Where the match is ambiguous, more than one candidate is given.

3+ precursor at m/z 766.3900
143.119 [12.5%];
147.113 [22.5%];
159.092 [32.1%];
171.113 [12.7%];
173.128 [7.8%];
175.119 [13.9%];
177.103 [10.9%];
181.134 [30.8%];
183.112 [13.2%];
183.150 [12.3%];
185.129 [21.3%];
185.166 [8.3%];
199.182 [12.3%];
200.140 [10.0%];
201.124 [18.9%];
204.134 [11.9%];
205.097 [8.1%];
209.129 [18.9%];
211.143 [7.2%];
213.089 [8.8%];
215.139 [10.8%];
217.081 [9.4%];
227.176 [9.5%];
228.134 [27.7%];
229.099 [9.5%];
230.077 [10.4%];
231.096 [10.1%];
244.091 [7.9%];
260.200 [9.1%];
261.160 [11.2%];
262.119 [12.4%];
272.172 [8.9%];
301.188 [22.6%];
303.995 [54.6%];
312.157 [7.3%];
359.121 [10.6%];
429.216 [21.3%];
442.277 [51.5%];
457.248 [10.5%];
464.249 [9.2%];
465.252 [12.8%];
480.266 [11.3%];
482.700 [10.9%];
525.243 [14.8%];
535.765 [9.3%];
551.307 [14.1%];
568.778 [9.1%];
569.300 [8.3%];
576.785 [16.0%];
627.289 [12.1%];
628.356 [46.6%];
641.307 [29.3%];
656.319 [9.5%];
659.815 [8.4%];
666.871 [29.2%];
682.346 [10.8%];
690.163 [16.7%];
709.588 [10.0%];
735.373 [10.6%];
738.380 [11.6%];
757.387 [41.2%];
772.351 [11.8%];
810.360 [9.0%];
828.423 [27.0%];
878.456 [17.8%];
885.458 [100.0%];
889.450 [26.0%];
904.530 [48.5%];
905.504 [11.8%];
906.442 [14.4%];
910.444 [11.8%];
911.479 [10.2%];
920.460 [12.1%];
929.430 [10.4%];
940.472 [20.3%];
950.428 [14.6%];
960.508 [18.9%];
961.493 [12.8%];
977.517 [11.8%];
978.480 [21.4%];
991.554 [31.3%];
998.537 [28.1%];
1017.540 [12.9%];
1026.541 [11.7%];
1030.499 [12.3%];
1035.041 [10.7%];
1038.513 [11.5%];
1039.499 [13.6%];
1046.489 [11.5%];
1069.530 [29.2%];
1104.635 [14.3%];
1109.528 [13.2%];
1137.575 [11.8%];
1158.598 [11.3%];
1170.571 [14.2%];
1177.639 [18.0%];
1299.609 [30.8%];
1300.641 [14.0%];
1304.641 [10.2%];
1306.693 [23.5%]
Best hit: NDEALRQLETELGAEWPGLR
ID confidence: 99%
Theoretical neutral mass: 2296.1448 Da
Precursor mass error: +1.5 ppm
Matched intensity: 31%
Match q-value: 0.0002
Protein's organism: Bos taurus
Neutral mass: 2296.148 Da
Annotated peaks:
m/z 159.092: immonium W
m/z 175.119: y1
m/z 230.077: b2
m/z 359.121: b3
m/z 442.277: y4
m/z 576.785: b10-H2O²⁺
m/z 628.356: y5
m/z 641.307: b11-H2O²⁺
m/z 735.373: b13²⁺
m/z 757.387: y6
m/z 810.360: b7-NH3
m/z 828.423: y7
m/z 885.458: y8
m/z 940.472: b8
m/z 961.493: y17-NH3²⁺
m/z 998.537: y9
m/z 1069.530: b9
m/z 1170.571: b10
m/z 1299.609: b11

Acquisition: The specimen is from Bos taurus. Conditions of this sample: material: testes parenchyma. The protease here was trypsin. Instrument and fragmentation method: Q Exactive, HCD.